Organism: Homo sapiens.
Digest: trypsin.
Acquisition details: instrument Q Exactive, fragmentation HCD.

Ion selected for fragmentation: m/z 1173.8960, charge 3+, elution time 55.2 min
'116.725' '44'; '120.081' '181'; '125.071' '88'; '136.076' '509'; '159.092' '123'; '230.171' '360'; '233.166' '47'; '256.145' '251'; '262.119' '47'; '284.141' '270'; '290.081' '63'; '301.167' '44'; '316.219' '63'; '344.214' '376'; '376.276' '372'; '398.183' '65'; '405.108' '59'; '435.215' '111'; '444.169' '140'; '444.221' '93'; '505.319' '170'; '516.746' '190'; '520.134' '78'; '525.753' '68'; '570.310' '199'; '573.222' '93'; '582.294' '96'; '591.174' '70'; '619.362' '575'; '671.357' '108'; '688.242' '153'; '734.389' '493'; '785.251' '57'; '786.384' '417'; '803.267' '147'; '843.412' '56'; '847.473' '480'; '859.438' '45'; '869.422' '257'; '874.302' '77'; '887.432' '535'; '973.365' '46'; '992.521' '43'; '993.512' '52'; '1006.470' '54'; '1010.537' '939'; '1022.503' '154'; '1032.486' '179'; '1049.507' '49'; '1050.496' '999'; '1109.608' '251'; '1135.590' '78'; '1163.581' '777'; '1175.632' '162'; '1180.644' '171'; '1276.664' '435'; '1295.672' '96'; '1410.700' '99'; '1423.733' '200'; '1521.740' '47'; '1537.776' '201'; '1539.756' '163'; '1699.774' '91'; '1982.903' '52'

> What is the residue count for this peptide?
The peptide is 25 residues long.

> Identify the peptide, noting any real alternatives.
(+229.16)-NPETDTYILFNPWC(+57.02)EDDAVYLDNEK(+229.16)
Match confidence: confident, 99%

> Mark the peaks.
120.08 immonium F; 136.08 immonium Y; 159.09 immonium W; 230.17 whole tag; 256.15 internal-PW-CO; 262.12 internal-FN; 284.14 internal-PW; 290.08 internal-C(+57.02)E; 316.22 a(1)+; 344.21 b(1)+; 376.28 y(1)+; 398.18 internal-NPW; 405.11 internal-C(+57.02)ED; 444.17 internal-PWC(+57.02); 505.32 y(2)+; 520.13 internal-C(+57.02)EDD; 570.31 b(3)+; 619.36 y(3)+; 671.36 b(4)+; 688.24 internal-PWC(+57.02)ED; 734.39 y(4)+; 786.38 b(5)+; 803.27 internal-PWC(+57.02)EDD; 847.47 y(5)+; 859.44 a(6)+; 869.42 b(6)-H2O+; 887.43 b(6)+; 992.52 y(6)-H2O+; 993.51 y(6)-NH3+; 1010.54 y(6)+; 1022.50 a(7)+; 1032.49 b(7)-H2O+; 1050.50 b(7)+; 1109.61 y(7)+; 1135.59 a(8)+; 1163.58 b(8)+; 1180.64 y(8)+; 1276.66 b(9)+; 1295.67 y(9)+; 1410.70 y(10)+; 1423.73 b(10)+; 1521.74 y(11)-H2O+; 1537.78 b(11)+; 1699.77 y(12)+; 1982.90 y(14)+

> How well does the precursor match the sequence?
The m/z calculates to 1173.8937, so the error is +1.9 ppm.

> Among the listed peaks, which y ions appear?
y1, y2, y3, y4, y5, y6, y7, y8, y9, y10, y12 and y14.

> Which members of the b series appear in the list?
b1, b3, b4, b5, b6, b7, b8, b9, b10 and b11.

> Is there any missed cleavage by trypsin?
There are none.